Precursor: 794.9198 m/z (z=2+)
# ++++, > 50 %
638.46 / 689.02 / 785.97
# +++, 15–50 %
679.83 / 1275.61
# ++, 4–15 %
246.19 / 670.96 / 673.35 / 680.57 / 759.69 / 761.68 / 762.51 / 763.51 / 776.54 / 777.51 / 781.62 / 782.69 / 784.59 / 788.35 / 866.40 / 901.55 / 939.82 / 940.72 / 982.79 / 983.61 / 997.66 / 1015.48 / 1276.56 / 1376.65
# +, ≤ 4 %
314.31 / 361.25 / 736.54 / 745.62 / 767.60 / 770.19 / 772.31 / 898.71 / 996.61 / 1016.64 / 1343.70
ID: VLTPYNIDQALDAR
How sure: 99%
Could also be: none in contention
Elemental formula: C70H113N19O23; Backbone bonds with an ion: 8 of 13; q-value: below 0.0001; Residues the ladder does not order: V1-L2, P4-Y5, Q9-L11, A13-R14
Annotated peaks: 246.19 is y(2); 314.31 is b(3); 361.25 is y(3); 638.46 is y(11)++; 673.35 is y(6); 679.83 is y(12)-H2O++; 689.02 is y(12)++; 785.97 is prec-H2O++; 788.35 is y(7); 901.55 is y(8); 1015.48 is y(9); 1016.64 is y(9) isotope; 1275.61 is y(11); 1276.56 is y(11) isotope; 1343.70 is b(12); 1376.65 is y(12)

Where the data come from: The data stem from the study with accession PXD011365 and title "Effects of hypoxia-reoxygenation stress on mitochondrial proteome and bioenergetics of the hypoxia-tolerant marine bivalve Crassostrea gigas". The sample was prepared from Magallana gigas. Experimental condition: material: gill mitochondria; extract: phosphoprotein-enriched mitochondrial proteins. Digestion of the proteins employed trypsin. Fragment masses are of low resolution, good to about 0.5 m/z.